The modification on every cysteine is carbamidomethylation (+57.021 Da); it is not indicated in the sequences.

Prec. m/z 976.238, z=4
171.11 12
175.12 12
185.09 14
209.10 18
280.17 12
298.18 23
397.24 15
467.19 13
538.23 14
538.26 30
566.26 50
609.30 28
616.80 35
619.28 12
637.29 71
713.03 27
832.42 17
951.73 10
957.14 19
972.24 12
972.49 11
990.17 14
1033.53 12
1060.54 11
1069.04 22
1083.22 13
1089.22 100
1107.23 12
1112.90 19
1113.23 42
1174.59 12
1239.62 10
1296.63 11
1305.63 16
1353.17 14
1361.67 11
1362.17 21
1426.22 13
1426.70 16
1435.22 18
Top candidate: VAEEHAPSIVFIDEIDAIGTKRYDSNSGGEREIQR
Reliability: 0.90
Modified residues: none | Formula: C167H265N49O59 | Calculated mass: 3900.9242 Da | Matched intensity: 82% | Protein's organism: Homo sapiens | Precursor neutral mass: 3900.923 Da
Assignments: 1089.22 is y29^3, 637.29 is b6, 566.26 is b5, 1113.23 is y30^3+i, 616.80 is y11^2, 538.26 is a5, 609.30 is a6, 713.03 is y19^3, 298.18 is int. PSI, 1069.04 is y19^2, 1362.17 is y24^2+i, 957.14 is y25^3, 1112.90 is y30^3, 1435.22 is y25^2, 209.10 is int. HA, 1426.70 is y25-NH3^2, 397.24 is int. PSIV, 990.17 is y26^3, 185.09 is int. PS, 467.19 is int. AEEH, 175.12 is y1, 619.28 is b6-H2O, 171.11 is b2, 1033.53 is b10, 280.17 is int. PSI-H2O, 1174.59 is y21-NH3^2, 1060.54 is y19-NH3^2, 1361.67 is y24^2

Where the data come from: Sample organism: Homo sapiens. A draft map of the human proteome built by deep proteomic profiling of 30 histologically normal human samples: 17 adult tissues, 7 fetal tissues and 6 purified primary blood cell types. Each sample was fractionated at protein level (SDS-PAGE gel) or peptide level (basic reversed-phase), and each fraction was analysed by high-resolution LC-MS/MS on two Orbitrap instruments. The protein sample was treated with trypsin for digestion. Fragmentation by HCD.